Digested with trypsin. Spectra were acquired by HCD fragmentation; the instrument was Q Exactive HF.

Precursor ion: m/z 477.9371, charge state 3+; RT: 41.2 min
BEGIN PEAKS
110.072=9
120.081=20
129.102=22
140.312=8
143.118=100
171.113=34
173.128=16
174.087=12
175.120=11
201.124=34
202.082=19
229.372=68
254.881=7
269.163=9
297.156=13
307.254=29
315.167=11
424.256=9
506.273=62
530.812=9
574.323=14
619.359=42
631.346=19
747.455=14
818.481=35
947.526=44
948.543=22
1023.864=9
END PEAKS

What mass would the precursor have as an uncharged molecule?
1430.789 Da. Working: subtract the proton mass 1.00728 from the m/z, then multiply by 3.

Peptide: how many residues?
13 residues long.

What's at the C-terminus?
Arginine, symbol R.

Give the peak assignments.
175.12 = y1 +R | 506.27 = y4 +PFS | 619.36 = y5 +L | 747.46 = y6 +K | 818.48 = y7 +A | 947.53 = y8 +E | 530.81 = y9^2 +I | 574.32 = y10^2 +S | 631.35 = y11^2 +N | 171.11 = b2 +AV | 143.12 = a2 | 173.13 = internal SI-CO | 174.09 = internal NS-CO | 201.12 = internal SI | 202.08 = internal NS | 297.16 = internal NSI-H2O | 315.17 = internal NSI | 120.08 = imm(F)

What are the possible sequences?
AVNSIEAKLPFSR 0.99

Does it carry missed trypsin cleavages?
After K8; 1 in total.

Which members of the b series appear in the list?
b2.

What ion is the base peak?
The annotation at m/z 143.118 is a2, which stands for the first 2 residues (AV), charge 1+, minus CO.

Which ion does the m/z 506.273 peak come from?
What appears at m/z 506.273 is y4, namely the last 4 residues (PFSR), charge 1+.